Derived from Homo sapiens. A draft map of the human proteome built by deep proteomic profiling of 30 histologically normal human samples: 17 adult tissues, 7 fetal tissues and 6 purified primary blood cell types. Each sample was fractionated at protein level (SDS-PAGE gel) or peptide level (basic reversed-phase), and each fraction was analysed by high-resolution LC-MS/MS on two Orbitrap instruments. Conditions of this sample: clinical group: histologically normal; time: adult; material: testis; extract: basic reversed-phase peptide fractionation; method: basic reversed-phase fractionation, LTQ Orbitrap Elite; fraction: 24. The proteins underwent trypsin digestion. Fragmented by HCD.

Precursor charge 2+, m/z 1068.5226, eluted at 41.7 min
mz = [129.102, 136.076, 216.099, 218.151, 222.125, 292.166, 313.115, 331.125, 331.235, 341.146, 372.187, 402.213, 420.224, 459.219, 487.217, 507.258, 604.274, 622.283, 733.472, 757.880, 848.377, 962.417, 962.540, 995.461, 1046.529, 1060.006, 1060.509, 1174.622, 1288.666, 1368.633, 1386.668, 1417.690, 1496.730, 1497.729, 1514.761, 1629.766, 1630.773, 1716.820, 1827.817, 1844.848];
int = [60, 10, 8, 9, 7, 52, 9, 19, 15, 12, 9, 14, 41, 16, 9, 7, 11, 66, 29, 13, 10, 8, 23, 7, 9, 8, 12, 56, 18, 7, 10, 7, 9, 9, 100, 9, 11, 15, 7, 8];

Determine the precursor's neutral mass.
In daltons, 2135.031, from (m/z − 1.00728) × 2.

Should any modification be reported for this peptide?
No reportable modification.

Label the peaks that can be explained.
y2: 218.15
y3: 331.24
y6: 733.47
y8: 962.54
y10: 1174.62
y11: 1288.67
y13: 1514.76
y13(2+): 757.88
y15: 1716.82
b2: 292.17
b3: 420.22
b4: 507.26
b5: 622.28
b7: 848.38
b8: 962.42
b17(2+): 995.46
y1-H2O: 129.10
y13-NH3: 1497.73
b3-H2O: 402.21
b5-H2O: 604.27
precursor-NH3(2+): 1060.01
internal-QS: 216.10
internal-QSD-H2O: 313.12
internal-QSD: 331.13
internal-PEN: 341.15
internal-KQSD: 459.22
imm. Y: 136.08
precursor-NH3(2+) iso1: 1060.51

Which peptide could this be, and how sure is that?
1. YKQSDPENPDNDRFVLAK, probability 0.99

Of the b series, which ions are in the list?
b2, b3, b4, b5, b7, b8 and b17.

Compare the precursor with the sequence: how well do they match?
+1.1 ppm, based on a calculated m/z of 1068.5214.

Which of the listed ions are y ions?
y2, y3, y6, y8, y10, y11, y13 and y15.

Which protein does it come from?
Transketolase-like protein 1 (TKTL1, P51854), residues 67 to 84.